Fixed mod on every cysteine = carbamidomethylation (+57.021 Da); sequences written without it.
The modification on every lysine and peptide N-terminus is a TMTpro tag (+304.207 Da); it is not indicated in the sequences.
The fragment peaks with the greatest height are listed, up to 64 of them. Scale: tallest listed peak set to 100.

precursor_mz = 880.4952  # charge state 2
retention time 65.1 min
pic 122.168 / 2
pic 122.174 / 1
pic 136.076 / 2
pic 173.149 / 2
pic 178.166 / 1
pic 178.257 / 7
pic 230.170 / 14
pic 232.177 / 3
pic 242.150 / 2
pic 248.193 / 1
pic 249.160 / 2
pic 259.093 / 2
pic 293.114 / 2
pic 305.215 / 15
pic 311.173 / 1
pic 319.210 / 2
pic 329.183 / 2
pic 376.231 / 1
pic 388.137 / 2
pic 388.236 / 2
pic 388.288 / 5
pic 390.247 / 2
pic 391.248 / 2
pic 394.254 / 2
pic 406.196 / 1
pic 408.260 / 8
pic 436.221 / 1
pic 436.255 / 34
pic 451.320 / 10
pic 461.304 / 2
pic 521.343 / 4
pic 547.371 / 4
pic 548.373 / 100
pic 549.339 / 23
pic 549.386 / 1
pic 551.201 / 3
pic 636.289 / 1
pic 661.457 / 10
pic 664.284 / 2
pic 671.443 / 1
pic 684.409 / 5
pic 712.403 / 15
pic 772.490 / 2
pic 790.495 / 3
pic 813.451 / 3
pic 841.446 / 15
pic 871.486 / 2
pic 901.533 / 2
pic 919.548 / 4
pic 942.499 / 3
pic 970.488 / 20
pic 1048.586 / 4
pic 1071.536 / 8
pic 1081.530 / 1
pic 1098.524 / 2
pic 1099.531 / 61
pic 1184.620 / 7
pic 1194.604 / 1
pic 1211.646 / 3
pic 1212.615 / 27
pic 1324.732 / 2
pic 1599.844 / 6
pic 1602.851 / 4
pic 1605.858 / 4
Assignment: MLYEEEIPK (firm, 99%)
Mods: only the fixed ones
Molecular formula: C68[13C]14H132N12[15N]4O23S
Theoretical neutral mass: 1758.9723 Da
Precursor error: +2.0 ppm
Explained intensity: 83%
Cleavages seen: 8 of 8
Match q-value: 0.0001
From protein: Protein phosphatase 1 regulatory subunit 12B (Ppp1r12b, Q8BG95)
Position in protein: 338-346
Protein's organism: Mus musculus
Order taken from the database: none
Identified fragments: 548.373 is y2 | 1099.531 is b6 | 436.255 is b1 | 1212.615 is b7 | 549.339 is b2 | 970.488 is b5 | 305.215 is intact tag | 712.403 is b3 | 841.446 is b4 | 451.320 is y1 | 661.457 is y3 | 408.260 is a1 | 1071.536 is a6 | 1184.620 is a7 | 684.409 is a3 | 521.343 is a2 | 1048.586 is y6 | 919.548 is y5 | 942.499 is a5 | 813.451 is a4 | 790.495 is y4 | 1211.646 is y7 | 551.201 is int. YEEE | 136.076 is immonium Y | 388.137 is int. EEE | 293.114 is int. YE | 1324.732 is y8 | 772.490 is y4-H2O | 871.486 is prec-H2O(2+) | 259.093 is int. EE | 901.533 is y5-H2O | 406.196 is int. LYE | 1081.530 is b6-H2O | 1194.604 is b7-H2O

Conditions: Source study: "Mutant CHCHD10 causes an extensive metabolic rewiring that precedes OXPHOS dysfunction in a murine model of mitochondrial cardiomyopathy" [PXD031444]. Species of origin: Mus musculus. Sample conditions: material: heart. The protein sample was treated with trypsin for digestion. The spectra come from Orbitrap Fusion Lumos, and fragmentation was by HCD.